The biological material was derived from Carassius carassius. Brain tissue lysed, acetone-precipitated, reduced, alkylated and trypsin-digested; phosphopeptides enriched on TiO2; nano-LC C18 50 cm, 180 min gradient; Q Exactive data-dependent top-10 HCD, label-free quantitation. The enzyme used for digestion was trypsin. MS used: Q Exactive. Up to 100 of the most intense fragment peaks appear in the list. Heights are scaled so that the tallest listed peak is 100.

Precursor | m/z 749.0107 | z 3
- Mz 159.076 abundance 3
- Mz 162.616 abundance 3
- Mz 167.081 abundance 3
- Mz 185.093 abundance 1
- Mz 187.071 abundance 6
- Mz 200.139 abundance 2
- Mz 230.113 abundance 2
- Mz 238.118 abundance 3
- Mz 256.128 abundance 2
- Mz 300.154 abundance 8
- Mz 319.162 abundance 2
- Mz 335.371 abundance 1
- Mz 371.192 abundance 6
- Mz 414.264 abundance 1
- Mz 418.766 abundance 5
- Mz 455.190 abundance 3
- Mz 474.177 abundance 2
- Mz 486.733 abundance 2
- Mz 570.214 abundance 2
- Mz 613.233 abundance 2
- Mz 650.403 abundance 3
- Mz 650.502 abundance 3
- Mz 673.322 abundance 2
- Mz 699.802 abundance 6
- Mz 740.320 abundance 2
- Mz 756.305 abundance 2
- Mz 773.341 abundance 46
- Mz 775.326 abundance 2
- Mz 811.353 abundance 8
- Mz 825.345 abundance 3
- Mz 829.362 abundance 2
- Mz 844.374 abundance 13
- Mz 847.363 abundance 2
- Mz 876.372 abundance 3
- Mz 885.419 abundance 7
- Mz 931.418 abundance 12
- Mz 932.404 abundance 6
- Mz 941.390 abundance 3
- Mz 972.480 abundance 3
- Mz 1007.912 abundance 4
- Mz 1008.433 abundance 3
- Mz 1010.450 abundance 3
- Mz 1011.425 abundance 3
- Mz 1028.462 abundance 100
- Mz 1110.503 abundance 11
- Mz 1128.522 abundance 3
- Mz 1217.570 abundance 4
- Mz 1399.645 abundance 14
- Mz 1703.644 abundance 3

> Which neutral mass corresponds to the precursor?
2244.010 Da; that is (m/z − 1.00728) times 3.

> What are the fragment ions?
319.162 → y3+ +DGK
773.341 → y7+
844.374 → y8+ +A
931.418 → y9+ +S
1028.462 → y10+ +P
825.345 → y17++
187.071 → b2+ +DA
300.154 → b3+ +L
371.192 → b4+ +A
885.419 → b9+
972.480 → b10+ +S
486.733 → b10++
1217.570 → b13+ +SSA
756.305 → y7-NH3+
1010.450 → y10-H2O+
1011.425 → y10-NH3+
1128.522 → b12-H2O+
159.076 → a2+
167.081 → internal PS-H2O
185.093 → internal PS
200.139 → internal AK
238.118 → internal SAP-H2O
256.128 → internal SAP
455.190 → internal PNQD
570.214 → internal PNQDD

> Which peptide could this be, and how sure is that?
DALAKPSSDSSSAPSAPNQDDGK
Chance of being right: 0.99